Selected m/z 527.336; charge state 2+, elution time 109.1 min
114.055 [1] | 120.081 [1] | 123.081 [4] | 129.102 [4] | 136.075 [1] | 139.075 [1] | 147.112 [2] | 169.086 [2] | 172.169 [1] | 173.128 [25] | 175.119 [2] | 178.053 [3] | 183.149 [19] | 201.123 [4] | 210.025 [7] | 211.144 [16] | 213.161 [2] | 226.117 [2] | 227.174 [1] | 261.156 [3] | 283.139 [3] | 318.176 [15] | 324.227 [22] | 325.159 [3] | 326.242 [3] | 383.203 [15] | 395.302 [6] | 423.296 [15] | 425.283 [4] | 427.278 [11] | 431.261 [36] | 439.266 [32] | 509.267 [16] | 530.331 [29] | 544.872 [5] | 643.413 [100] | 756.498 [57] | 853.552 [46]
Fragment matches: y1 +K = 147.112, y2 +N = 261.156, y3 +G = 318.176, y4 +L = 431.261, y5 +V = 530.331, y6 +L = 643.413, y7 +L = 756.498, y8 +P = 853.552, y8^2+ = 427.278, b2 +SI = 201.123, y1-18 = 129.102, a2 = 173.128, internal-IP-28 = 183.149, internal-IP = 211.144, internal-LV = 213.161, internal-LL = 227.174, internal-IPL = 324.227, internal-LLV = 326.242, internal-PLLV = 423.296
Putative peptide: SIPLLVLGNK
Reliability: firm, 99%
Alternatives: n/a
PTMs: none | Molecular formula: C49H88N12O13 | Share of listed intensity explained: 79% | Backbone bonds with an ion: 8 of 9 | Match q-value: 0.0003 | Source protein: Uncharacterized protein (CHLRE_17g708250v5, A8IR89) | Residues whose order the peaks leave open: S1-I2

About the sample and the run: Species of origin: Chlamydomonas reinhardtii. Lipid droplets were isolated from nitrogen-starved Chlamydomonas reinhardtii wild type and two abhd1 insertional knockout mutants. Label-free proteomics compares the LD protein composition between the mutants and wild type, with three replicates each. Experimental condition: material: isolated lipid droplets; treatment: nitrogen starvation; genotype: wild type. Peptides were generated by digestion with trypsin. Data were collected on Q Exactive HF.